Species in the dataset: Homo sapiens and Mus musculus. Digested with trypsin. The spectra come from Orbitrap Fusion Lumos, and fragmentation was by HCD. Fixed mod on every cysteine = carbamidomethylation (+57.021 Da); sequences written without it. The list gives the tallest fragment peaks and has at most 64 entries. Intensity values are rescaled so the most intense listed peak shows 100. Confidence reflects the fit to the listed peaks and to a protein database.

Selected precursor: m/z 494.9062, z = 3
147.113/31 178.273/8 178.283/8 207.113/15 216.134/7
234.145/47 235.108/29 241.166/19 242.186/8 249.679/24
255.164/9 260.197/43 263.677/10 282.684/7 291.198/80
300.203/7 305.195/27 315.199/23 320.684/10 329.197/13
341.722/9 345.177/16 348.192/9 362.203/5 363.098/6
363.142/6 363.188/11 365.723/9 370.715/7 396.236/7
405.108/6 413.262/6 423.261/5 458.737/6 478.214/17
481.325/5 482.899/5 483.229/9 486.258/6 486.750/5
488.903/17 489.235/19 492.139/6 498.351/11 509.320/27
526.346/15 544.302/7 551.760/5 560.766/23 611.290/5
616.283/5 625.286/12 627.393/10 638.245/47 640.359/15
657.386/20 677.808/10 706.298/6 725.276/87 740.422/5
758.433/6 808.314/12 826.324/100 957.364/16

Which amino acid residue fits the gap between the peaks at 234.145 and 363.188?
That is a gap of 129.043, so it matches glutamate (E) (residue mass 129.043).

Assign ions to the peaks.
y7 at 826.324 | y6 at 725.276 | y2 at 234.145 | y5 at 638.245 | y1 at 147.113 | b4-NH3 at 509.320 | b9^2+ at 560.766 | b5 at 657.386 | precursor-NH3^3+ at 489.235 | y4 at 478.214 | precursor-H2O^3+ at 488.903 | y8 at 957.364 | y3-H2O at 345.177 | b4 at 526.346 | b5-NH3 at 640.359 | b5^2+ at 329.197 | b10^2+ at 625.286 | y7-H2O at 808.314 | y3 at 363.188 | a4 at 498.351 | b5-NH3^2+ at 320.684 | b4^2+ at 263.677 | y11^2+ at 677.808 | b4-NH3^2+ at 255.164 | b3-NH3 at 396.236 | b6-H2O^2+ at 370.715 | y2-H2O at 216.134 | y6^2+ at 363.142 | b6 at 758.433 | int(CDE) at 405.108 | int(SCD) at 363.098 | int(SCDE) at 492.139 | b3 at 413.262 | b10-H2O^2+ at 616.283 | b9-H2O^2+ at 551.760 | b6-H2O at 740.422

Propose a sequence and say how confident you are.
KRQLMTSCDESK
Match confidence: 99%

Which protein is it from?
DNA annealing helicase and endonuclease ZRANB3 (ZRANB3, Q5FWF4, Homo sapiens), residues 532 to 543.

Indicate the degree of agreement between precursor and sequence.
+0.1 ppm, based on a calculated m/z of 494.9062.

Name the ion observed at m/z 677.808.
m/z 677.808 is y11^2+: the last 11 residues (RQLMTSCDESK), charge 2+.